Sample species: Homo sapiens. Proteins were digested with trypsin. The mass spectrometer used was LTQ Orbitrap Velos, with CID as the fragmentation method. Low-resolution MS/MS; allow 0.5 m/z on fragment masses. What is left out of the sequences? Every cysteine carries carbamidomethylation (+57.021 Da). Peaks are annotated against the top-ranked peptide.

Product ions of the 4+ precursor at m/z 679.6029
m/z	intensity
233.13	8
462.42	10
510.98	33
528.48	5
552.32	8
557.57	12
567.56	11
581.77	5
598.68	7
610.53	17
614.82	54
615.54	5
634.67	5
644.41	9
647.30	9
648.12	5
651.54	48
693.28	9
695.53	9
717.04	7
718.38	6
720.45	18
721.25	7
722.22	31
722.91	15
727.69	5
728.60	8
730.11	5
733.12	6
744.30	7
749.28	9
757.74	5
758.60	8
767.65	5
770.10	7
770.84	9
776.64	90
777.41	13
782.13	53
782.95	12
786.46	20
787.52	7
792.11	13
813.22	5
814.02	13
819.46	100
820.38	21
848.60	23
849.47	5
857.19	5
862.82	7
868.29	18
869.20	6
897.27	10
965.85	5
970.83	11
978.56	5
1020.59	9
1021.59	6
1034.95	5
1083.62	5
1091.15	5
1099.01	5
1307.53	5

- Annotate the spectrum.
  * 557.57 = y5
* 786.46 = y7
* 462.42 = y8^2+
* 1020.59 = y9
* 510.98 = y9^2+
* 567.56 = y10^2+
* 767.65 = y13^2+
* 970.83 = y16^2+
* 693.28 = y17^3+
* 722.22 = y18^3+
* 819.46 = y20^3+
* 868.29 = y21^3+
* 552.32 = b4
* 727.69 = b11^2+
* 792.11 = b12^2+
* 848.60 = b13^2+
* 897.27 = b14^2+
* 965.85 = b15^2+
* 644.41 = b15^3+
* 782.13 = b19^3+
* 776.64 = b6 or y19^3+
* 787.52 = y7 M+1
* 1021.59 = y9 M+1

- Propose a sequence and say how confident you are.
  IFKYSHYNERDEIPHNDIALLK (near certain, 99%)

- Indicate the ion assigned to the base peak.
  mz=819.46; ion=y20^3+; description=the last 20 residues (KYSHYNERDEIPHNDIALLK), charge 3+

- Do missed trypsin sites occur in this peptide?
  2, C-terminal to K3 and R10.